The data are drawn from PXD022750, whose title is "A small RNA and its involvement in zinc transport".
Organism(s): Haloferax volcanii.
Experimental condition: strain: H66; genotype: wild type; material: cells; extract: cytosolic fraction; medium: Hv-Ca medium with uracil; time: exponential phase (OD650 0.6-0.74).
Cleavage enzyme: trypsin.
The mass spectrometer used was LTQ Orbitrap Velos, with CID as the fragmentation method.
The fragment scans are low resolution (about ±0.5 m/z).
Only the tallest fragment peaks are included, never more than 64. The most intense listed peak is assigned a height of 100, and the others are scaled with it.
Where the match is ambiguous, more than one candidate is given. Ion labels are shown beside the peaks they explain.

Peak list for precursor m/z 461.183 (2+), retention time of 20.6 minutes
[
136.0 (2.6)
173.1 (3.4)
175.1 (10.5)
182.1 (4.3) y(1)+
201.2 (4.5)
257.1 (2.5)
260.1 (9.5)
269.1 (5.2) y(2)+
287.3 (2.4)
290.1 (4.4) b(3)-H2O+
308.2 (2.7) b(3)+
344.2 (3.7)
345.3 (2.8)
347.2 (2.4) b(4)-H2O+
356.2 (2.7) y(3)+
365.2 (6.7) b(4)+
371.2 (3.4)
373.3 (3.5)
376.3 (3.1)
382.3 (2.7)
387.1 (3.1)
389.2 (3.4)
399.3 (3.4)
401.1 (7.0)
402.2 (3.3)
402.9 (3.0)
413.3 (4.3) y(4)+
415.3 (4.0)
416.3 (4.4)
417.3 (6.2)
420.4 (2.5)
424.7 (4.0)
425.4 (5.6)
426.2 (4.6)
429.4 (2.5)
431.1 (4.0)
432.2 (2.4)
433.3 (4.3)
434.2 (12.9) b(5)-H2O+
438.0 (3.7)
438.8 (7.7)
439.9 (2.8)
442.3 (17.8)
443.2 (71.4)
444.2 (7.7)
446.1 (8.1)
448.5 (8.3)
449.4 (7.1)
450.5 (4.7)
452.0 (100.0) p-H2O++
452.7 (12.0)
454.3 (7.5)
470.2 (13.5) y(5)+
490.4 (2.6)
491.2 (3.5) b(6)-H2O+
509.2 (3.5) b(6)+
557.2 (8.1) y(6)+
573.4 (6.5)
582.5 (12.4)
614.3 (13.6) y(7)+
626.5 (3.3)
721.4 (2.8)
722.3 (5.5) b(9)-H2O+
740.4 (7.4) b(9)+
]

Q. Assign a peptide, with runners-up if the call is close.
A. GSYGSGGSSY - 0.99

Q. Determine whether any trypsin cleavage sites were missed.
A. Count: 0.

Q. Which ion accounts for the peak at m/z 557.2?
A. The ion y(6)+ gives the peak at m/z 557.2; it corresponds to the last 6 residues (SGGSSY), charge 1+.

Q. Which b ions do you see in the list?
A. b3, b4, b6 and b9.